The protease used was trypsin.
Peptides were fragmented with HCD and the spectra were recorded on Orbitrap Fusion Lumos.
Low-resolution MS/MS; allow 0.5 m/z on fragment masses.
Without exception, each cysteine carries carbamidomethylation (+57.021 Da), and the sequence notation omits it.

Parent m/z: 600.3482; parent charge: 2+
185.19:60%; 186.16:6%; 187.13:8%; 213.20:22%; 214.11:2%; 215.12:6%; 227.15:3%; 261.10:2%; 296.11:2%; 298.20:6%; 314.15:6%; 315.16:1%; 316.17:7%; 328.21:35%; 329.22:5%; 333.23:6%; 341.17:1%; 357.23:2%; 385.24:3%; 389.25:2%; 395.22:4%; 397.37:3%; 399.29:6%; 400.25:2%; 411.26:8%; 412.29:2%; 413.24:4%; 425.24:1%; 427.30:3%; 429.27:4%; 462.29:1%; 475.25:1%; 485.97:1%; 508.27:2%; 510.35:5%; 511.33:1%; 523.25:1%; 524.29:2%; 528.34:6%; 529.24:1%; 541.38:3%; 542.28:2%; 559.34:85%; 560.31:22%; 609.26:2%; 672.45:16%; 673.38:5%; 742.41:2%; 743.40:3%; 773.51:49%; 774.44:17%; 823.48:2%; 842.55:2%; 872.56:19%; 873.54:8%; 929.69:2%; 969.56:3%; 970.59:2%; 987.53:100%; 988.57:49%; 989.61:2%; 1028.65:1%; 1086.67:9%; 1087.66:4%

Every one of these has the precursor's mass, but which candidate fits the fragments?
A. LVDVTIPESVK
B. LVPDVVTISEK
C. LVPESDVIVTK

It is A, LVDVTIPESVK.

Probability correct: 99%
Fragment ions: a2 = 185.19; b2 = 213.20; y3-NH3 = 316.17; b3 = 328.21; y3 = 333.23; a4 = 399.29; b4 = 427.30; y4 = 462.29; b5-H2O = 510.35; b5-H2O isotope = 511.33; b5 = 528.34; b5 isotope = 529.24; y5-H2O = 541.38; y5 = 559.34; y5 isotope = 560.31; y6 = 672.45; y6 isotope = 673.38; y7 = 773.51; y7 isotope = 774.44; y8 = 872.56; y8 isotope = 873.54; y9-H2O = 969.56; y9 = 987.53; y9 isotope = 988.57; y10 = 1086.67; y10 isotope = 1087.66